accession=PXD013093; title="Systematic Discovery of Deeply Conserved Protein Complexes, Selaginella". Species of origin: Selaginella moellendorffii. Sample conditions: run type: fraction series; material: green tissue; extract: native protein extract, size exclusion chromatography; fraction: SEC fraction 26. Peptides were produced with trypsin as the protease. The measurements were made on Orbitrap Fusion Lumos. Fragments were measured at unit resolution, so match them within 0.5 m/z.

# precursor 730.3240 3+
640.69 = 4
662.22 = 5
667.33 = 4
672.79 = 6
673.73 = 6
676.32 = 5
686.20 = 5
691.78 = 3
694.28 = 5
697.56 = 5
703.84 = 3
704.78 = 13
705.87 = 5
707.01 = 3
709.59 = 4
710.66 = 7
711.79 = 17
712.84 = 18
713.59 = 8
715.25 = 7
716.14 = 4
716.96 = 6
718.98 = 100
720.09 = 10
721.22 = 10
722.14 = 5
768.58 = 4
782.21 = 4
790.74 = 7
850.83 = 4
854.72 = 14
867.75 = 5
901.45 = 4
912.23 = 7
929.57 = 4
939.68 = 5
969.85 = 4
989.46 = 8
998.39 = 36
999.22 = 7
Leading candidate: GHGDDGAGDGGSMAHVQLHTGGR
Estimated confidence: 0.99
Modifications: none | Calculated monoisotopic mass: 2187.9464 Da | Error: +1.7 ppm | Share of listed intensity explained: 18% | Cleavages seen: 3 of 22 | Protein: NADP-dependent oxidoreductase domain-containing protein (SELMODRAFT_441624, D8RLG7) | Species: Selaginella moellendorffii | Neutral mass: 2187.950 Da | Order not shown by the fragments: G1-H2, G3-D5, G6-D9, G10-R23
Peak labels: 704.78: y(14)^2, 854.72: y(18)^2, 998.39: y(21)^2, 782.21: b(9)